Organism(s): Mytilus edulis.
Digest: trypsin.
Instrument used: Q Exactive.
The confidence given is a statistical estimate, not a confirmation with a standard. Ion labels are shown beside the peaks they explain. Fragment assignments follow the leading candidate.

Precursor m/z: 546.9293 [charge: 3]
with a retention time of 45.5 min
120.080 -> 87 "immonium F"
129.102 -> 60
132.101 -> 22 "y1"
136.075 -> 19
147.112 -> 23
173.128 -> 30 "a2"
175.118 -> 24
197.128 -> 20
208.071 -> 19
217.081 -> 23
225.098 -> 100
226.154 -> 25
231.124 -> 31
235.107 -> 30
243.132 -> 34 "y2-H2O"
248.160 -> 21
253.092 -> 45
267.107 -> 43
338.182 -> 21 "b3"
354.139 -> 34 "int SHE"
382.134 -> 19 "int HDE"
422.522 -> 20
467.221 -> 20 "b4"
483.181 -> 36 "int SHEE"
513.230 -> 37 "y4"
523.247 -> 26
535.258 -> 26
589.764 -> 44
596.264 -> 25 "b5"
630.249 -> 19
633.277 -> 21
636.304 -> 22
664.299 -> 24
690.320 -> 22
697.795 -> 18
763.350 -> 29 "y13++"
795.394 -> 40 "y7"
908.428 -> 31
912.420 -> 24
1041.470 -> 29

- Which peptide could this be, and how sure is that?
  ISHEEFTGPKHDEL, firm, 99%

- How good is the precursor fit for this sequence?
  Calc. m/z 546.9301, error -1.5 ppm.